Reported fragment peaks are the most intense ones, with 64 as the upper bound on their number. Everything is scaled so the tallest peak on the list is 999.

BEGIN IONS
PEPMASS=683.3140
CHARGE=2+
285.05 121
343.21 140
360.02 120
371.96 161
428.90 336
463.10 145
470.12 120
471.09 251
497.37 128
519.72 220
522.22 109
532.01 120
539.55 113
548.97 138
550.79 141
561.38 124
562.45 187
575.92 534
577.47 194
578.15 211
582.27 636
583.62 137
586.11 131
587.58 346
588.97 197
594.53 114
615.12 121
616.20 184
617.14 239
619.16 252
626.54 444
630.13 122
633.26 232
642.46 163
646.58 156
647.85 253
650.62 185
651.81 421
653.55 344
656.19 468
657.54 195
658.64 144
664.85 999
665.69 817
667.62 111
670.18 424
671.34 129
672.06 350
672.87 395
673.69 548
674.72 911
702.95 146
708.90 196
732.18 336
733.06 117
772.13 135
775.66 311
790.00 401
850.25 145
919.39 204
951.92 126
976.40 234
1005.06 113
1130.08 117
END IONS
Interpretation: EIM(+15.99)DEGVSEAAAK
Chance of being right: 0.99
Not ruled out: none in contention
Modifications: oxidation on M3 | Precursor error: +0.4 ppm | Explained intensity: 14% | Bonds covered: 4 of 12 | Stretches of unproven order: E1-M3, D4-E5, G6-V7, S8-E9, A10-K13
Fragment matches:
- y4, 360.02
- b3-H2O, 371.96
- y5-H2O, 471.09
- y6, 575.92
- y8, 732.18
- y8 13C, 733.06
- b7-H2O, 772.13
- b7, 790.00
- y10, 976.40

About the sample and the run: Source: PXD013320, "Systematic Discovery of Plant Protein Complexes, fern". The sample was obtained from Ceratopteris richardii. Recorded for this sample: run type: fraction series; material: frond extract; extract: native extract, size exclusion chromatography. Protein digestion was performed with trypsin. Source instrument: Orbitrap Fusion. Fragments were measured at unit resolution, so match them within 0.5 m/z.